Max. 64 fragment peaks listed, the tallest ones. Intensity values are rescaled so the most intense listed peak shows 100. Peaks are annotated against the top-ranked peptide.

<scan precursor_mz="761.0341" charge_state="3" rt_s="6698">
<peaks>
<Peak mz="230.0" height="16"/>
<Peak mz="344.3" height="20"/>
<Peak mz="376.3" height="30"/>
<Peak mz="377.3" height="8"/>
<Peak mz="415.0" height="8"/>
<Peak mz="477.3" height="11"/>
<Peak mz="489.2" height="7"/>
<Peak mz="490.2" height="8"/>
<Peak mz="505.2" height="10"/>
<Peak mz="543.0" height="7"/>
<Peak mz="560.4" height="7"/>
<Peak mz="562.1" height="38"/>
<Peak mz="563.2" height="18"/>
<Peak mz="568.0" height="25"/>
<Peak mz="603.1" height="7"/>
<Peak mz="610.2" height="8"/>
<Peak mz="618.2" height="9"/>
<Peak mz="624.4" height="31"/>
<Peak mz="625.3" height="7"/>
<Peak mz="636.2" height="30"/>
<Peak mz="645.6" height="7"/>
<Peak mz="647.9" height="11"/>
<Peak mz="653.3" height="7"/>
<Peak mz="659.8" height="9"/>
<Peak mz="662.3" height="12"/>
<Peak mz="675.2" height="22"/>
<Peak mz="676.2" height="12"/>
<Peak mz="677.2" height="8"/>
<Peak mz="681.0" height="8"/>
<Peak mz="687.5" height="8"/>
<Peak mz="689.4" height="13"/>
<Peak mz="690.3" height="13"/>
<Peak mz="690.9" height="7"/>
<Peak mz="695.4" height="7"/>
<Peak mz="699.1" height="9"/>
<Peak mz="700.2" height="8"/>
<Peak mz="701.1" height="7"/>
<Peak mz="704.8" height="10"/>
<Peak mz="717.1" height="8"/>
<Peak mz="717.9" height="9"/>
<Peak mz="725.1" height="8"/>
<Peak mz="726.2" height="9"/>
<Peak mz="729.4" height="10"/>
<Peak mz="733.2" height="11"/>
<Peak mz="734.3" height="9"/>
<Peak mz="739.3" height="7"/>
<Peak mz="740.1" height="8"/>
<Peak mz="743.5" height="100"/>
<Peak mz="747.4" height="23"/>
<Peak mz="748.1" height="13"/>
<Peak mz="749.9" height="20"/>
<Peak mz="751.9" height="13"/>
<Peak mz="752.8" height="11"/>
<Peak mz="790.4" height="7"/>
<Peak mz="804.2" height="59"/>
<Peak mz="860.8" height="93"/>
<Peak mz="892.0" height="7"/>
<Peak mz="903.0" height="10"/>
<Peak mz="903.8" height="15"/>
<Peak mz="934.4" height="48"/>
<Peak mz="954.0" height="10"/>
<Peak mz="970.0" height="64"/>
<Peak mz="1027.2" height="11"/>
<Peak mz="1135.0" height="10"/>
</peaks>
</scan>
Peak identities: 230.0 y(2) | 344.3 y(3) | 415.0 y(4) | 562.1 y(5) | 675.2 y(6) | 618.2 b(3) | 624.4 b(8)^2 | 690.3 b(9)^2 | 747.4 b(10)^2 | 804.2 b(11)^2 | 860.8 b(12)^2 | 934.4 b(13)^2 | 563.2 y(5) isotope | 676.2 y(6) isotope
Proposed peptide: (tmt)-C(cam)LDC(cam)INELMDILFANPN (highly likely, 90%)
Elemental formula: C95[13C]4H158N23[15N]O31S3
Precursor mass error: +0.6 ppm
Intensity explained: 38%
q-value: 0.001
Cleavage: one end was not made by the enzyme

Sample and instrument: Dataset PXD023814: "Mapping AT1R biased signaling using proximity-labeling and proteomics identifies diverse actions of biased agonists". The sample comes from Homo sapiens. The study maps proteins near the angiotensin II type 1 receptor (AT1R) after stimulation with six ligands of different bias (full agonist, partial agonist, G protein-biased and beta-arrestin-biased agonists) at 90 s, 10 min and 60 min, using APEX peroxidase proximity labeling in receptor-overexpressing cells. Biotinylated proteins were enriched and quantified by multiplexed TMT proteomics, with four independent experiments per time point. Conditions of this sample: material: cells (streptavidin-enriched proximity-labeled proteins); genotype: doxycycline-inducible AT1R-APEX overexpression; extract: biotin-streptavidin enrichment; method: TMT multiplexed labeling, Orbitrap. Peptides were generated by digestion with trypsin. Which fragmentation method? CID. Low-resolution MS/MS; allow 0.5 m/z on fragment masses.